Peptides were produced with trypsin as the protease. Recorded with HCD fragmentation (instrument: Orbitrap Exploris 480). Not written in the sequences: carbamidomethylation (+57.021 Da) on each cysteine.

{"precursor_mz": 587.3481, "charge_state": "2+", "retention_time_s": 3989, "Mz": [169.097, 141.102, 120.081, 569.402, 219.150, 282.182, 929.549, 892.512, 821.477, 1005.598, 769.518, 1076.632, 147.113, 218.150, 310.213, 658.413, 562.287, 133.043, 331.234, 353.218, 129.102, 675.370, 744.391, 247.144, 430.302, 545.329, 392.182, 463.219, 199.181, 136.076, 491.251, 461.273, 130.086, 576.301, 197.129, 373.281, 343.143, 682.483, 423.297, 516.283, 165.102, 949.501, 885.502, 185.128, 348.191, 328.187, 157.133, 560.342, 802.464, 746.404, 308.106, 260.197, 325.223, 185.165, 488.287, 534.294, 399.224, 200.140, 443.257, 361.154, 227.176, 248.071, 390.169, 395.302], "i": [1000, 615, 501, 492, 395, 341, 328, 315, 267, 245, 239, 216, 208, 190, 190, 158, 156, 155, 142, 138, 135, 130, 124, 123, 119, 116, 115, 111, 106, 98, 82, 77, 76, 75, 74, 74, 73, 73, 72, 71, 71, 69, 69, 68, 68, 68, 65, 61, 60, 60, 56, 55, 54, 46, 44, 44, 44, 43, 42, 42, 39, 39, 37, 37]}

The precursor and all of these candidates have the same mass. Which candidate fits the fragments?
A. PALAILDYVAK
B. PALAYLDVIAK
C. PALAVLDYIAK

Answer B: PALAYLDVIAK.

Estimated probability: 0.99
Ions assigned:
147.113,y1
218.150,y2
331.234,y3
430.302,y4
545.329,y5
658.413,y6
821.477,y7
892.512,y8
1005.598,y9
1076.632,y10
169.097,b2
282.182,b3
353.218,b4
516.283,b5
744.391,b7
129.102,y1-H2O
130.086,y1-NH3
200.140,y2-H2O
141.102,a2
325.223,a4
488.287,a5
157.133,int AL-CO
185.128,int AL
328.187,int LDV
348.191,int LAY
392.182,int YLD
399.224,int DVIA
461.273,int LAYL
463.219,int AYLD
491.251,int YLDV
136.076,immonium Y